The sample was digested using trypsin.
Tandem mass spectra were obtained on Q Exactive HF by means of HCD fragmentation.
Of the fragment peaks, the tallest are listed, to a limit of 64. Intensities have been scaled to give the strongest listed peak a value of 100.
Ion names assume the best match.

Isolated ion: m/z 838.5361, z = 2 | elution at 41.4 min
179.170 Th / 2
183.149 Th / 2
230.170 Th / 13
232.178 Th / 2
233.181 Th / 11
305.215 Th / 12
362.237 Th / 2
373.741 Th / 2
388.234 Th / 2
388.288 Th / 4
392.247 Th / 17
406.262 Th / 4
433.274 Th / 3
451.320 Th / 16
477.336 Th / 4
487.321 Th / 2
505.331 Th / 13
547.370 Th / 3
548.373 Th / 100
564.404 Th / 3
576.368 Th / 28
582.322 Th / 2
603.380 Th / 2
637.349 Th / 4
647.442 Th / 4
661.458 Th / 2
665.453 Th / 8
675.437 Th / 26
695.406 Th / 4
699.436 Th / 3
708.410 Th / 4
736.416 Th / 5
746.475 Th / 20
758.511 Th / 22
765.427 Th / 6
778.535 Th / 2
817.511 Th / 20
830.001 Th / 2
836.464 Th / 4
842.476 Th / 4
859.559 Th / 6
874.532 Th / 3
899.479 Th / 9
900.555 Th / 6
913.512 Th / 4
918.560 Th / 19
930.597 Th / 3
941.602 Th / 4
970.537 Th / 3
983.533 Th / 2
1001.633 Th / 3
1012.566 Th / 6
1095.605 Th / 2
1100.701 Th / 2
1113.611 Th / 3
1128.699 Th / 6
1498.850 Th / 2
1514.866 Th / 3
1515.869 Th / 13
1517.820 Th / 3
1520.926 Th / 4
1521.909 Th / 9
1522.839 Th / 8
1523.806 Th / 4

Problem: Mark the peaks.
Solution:
  548.373 y2+
  576.368 b3+
  675.437 b4+
  758.511 y4+
  746.475 b5+
  817.511 b6+
  918.560 b7+
  392.247 b1+
  451.320 y1+
  505.331 b2+
  305.215 tag ion
  900.555 b7-H2O+
  859.559 y5+
  1128.699 b9+
  477.336 a2+
  647.442 a4+
  1001.633 y7+
  930.597 y6+
  1100.701 y8+
  487.321 b2-H2O+
  661.458 y3+

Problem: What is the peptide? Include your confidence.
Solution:
- (tmtpro)-SIAVAATPIPK(tmtpro) (confidence 99%)